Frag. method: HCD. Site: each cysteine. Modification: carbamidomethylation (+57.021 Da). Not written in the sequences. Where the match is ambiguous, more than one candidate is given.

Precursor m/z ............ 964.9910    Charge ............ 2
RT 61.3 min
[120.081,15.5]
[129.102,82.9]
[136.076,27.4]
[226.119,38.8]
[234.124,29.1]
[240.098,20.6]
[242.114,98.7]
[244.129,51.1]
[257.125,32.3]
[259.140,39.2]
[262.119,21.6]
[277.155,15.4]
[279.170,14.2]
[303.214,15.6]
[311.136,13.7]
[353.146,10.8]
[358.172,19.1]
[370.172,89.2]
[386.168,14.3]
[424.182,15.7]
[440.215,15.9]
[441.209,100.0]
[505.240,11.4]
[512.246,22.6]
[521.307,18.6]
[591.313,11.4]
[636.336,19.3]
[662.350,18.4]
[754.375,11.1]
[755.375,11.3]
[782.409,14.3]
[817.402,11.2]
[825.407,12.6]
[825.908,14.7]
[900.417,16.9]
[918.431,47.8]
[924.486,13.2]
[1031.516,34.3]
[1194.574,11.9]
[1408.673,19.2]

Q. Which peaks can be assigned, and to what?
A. 279.170 = y2 +FI, 521.307 = y4 +KN, 636.336 = y5 +D, 242.114 = b2 +[Acetyl]-AQ, 370.172 = b3 +Q, 441.209 = b4 +A, 512.246 = b5 +A, 755.375 = b7 +DK, 918.431 = b8 +Y, 1031.516 = b9 +L, 1194.574 = b10 +Y, 1408.673 = b12 +VD, 825.908 = b14++ +KN, 353.146 = b3-NH3, 424.182 = b4-NH3, 900.417 = b8-H2O, 817.402 = b14-NH3++, 234.124 = internal NF-CO, 244.129 = internal DK, 257.125 = internal QQ, 262.119 = internal NF, 277.155 = internal YL, 358.172 = internal DKN, 386.168 = internal QAAD, 440.215 = internal YLY, 505.240 = internal DKNF, 120.081 = Imm-F, 136.076 = Imm-Y

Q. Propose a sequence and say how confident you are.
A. [Acetyl]-AQQAADKYLYVDKNFI - 0.99

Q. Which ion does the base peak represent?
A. The ion b4 gives the peak at m/z 441.209; it corresponds to the first 4 residues (AQQA), charge 1+.

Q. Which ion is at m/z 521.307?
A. Ion: y4. m/z: 521.307. Corresponds to the last 4 residues (KNFI), charge 1+.

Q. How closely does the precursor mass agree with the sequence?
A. Expected m/z 964.9913; deviation -0.3 ppm.

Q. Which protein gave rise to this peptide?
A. Myosin-9 (MYH9, P35579), residues 2 to 17.